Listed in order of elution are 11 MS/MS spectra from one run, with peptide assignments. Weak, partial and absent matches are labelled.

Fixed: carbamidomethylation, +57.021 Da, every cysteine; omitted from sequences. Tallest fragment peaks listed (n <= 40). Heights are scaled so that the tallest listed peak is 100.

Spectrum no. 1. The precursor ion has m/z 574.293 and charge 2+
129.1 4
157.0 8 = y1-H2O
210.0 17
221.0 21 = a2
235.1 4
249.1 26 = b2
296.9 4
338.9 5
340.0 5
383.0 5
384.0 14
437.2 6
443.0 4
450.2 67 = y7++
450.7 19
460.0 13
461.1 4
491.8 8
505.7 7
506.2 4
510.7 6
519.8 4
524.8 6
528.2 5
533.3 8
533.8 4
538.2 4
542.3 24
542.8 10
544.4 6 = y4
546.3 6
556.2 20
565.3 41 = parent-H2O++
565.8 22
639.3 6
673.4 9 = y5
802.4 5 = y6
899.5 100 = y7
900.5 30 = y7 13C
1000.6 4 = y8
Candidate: M[+15.9949]TPEELQKR
Confidence in the match: high
Formula: C47H82N14O17S
From protein: Small nuclear ribonucleoprotein Sm D2 (SNRPD2, P62316)
Organism: Homo sapiens

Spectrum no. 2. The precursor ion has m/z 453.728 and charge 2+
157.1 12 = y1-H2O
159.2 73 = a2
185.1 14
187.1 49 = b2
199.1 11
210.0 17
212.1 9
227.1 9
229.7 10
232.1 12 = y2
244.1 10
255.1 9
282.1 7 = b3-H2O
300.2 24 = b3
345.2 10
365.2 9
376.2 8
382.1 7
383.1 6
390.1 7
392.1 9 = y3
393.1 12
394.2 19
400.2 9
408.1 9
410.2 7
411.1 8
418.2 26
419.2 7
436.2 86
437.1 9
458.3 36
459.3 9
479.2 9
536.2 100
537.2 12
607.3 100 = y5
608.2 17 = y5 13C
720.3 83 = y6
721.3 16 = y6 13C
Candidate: EGLSKCGR
Confidence in the match: fairly high
Formula: C35H63N13O13S
From protein: N-lysine methyltransferase SMYD2 (SMYD2, Q9NRG4)
Organism: Homo sapiens

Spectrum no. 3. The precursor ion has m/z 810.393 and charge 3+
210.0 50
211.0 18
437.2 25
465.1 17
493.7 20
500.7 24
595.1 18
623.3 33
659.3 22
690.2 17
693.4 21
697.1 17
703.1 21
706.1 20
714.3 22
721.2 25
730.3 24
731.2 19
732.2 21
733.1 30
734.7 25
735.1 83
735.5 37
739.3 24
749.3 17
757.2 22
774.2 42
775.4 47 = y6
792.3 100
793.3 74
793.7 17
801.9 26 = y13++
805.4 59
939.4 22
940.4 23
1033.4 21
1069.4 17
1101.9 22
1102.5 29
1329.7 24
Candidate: SSVNNYYTLETERPLDRESR
Confidence in the match: low

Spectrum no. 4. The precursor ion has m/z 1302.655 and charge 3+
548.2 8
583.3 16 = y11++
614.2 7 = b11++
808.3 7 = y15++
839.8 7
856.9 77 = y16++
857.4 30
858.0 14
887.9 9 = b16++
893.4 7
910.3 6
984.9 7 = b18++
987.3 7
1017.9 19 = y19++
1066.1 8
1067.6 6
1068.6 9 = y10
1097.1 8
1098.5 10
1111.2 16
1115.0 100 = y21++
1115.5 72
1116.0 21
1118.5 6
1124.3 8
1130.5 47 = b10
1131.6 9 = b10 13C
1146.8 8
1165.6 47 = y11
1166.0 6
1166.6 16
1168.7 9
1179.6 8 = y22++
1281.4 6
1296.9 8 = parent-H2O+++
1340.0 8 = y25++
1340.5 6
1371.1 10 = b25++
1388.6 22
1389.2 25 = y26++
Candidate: GSYNRAPQQQPPPQQPPPPQPPPQQPPPPPSYSPAR
Confidence in the match: fairly high
Formula: C176H261N51O51
From protein: Heterogeneous nuclear ribonucleoprotein U-like protein 1 (HNRNPUL1, Q9BUJ2)
Organism: Homo sapiens

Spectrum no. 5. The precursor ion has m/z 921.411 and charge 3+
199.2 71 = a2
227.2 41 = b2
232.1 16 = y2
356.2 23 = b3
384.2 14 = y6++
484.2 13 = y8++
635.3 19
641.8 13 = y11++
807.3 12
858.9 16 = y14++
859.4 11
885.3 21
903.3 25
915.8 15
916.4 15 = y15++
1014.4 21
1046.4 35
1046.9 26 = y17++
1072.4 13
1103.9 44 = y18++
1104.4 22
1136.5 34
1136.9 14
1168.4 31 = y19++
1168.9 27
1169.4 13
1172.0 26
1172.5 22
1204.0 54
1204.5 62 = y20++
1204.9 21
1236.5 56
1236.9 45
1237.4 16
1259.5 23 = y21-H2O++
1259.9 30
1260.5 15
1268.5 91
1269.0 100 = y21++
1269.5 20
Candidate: LIEAEDNM[+15.9949]NCQM[+15.9949]SNITVTYRDGR
Confidence in the match: fairly high
Formula: C110H180N34O43S3
From protein: Small nuclear ribonucleoprotein Sm D3 (SNRPD3, P62318)
Organism: Homo sapiens

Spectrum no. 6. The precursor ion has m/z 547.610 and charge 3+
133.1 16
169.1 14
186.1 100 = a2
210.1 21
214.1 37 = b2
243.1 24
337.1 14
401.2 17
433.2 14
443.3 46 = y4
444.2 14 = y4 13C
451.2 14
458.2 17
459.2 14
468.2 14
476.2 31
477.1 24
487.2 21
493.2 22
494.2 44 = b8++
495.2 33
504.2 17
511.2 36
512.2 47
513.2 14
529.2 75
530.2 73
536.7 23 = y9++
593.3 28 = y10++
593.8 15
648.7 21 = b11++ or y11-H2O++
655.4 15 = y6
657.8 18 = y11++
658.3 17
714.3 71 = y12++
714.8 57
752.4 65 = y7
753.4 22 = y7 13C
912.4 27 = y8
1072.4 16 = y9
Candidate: NVIELCCPPDPAKK
Confidence in the match: high
Formula: C70H117N19O22S2
From protein: tRNA (uracil-5-)-methyltransferase homolog B (TRMT2B, Q96GJ1)
Organism: Homo sapiens

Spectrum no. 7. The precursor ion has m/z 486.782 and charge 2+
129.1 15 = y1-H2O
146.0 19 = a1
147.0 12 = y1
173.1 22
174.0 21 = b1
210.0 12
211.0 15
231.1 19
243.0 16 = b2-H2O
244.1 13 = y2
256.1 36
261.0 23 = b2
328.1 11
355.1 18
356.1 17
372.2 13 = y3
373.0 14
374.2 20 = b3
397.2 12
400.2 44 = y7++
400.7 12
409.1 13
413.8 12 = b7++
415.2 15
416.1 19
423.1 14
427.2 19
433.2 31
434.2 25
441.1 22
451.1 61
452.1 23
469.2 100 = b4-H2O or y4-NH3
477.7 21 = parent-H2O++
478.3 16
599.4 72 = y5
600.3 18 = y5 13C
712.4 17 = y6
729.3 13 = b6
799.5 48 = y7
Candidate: [+42.0106]-MSLLNKPK
Confidence in the match: high
Formula: C43H77N11O12S
From protein: Small nuclear ribonucleoprotein Sm D2 (SNRPD2, P62316)
Organism: Homo sapiens

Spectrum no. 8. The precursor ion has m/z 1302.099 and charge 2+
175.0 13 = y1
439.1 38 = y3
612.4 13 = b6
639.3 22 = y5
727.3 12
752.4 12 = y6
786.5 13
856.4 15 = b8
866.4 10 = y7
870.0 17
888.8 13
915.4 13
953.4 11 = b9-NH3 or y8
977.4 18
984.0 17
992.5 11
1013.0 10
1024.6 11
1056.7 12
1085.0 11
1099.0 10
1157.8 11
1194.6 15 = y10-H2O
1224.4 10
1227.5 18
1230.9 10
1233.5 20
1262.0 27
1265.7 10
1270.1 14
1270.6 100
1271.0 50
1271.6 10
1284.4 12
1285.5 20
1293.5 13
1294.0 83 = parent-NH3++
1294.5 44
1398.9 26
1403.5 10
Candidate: GKLIEAEDNM[+15.9949]NCQMSNITVTYR
Confidence in the match: medium
Lower-ranked matches: GKLIEAEDNMNCQM[+15.9949]SNITVTYR (very low)
The site of the modification is ambiguous.
From protein: Small nuclear ribonucleoprotein Sm D3 (SNRPD3, P62318)
Organism: Homo sapiens

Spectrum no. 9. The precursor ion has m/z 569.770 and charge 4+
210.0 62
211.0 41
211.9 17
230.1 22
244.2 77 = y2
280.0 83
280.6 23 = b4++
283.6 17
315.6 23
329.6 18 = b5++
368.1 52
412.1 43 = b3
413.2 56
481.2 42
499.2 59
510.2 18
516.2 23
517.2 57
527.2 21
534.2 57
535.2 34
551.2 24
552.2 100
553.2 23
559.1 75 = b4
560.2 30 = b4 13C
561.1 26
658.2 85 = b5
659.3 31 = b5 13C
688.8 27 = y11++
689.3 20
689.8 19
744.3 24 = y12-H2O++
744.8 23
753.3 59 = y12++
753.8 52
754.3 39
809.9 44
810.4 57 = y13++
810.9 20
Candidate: HCNM[+15.9949]VLENVKEM[+15.9949]WTEVPK
Confidence in the match: fairly high
Formula: C97H154N26O31S3
From protein: Small nuclear ribonucleoprotein Sm D2 (SNRPD2, P62316)
Organism: Homo sapiens

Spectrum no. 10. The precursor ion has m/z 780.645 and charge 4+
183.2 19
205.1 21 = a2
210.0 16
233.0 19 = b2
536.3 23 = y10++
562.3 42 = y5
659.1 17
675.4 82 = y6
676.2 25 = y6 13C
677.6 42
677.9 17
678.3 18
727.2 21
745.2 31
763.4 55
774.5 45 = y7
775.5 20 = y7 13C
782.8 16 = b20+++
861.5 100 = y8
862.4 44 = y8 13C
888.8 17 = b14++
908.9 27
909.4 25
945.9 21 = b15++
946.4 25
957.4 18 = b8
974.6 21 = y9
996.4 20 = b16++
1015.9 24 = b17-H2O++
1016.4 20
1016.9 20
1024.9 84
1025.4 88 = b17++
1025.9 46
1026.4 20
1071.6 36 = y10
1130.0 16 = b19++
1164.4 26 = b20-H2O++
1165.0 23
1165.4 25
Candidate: MTPEELQKREEEEFNTGPLSVLTQSVK
Confidence in the match: fairly high
Formula: C134H219N35O48S
From protein: Small nuclear ribonucleoprotein Sm D2 (SNRPD2, P62316)
Organism: Homo sapiens

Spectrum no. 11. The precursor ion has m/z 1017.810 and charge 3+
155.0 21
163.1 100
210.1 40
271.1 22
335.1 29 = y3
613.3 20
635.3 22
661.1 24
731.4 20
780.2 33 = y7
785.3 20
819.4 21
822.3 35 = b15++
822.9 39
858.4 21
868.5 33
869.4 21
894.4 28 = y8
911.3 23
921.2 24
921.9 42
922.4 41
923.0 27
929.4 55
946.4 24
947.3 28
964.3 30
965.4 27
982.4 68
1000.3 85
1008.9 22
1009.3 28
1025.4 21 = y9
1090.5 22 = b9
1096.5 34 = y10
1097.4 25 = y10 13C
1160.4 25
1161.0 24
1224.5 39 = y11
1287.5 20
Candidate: CFGFVSYDNPVSAQAAIQAMNGFQIGMK
Confidence in the match: fairly high
Formula: C135H203N35O40S3
From protein: CUGBP Elav-like family member 2 (CELF2, O95319)
Organism: Homo sapiens

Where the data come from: Sampled organism(s): Homo sapiens. Enzymatic digestion was performed using trypsin. Fragmentation was carried out by HCD, with Orbitrap Fusion Lumos as the instrument. Fragment tolerance: 0.5 m/z.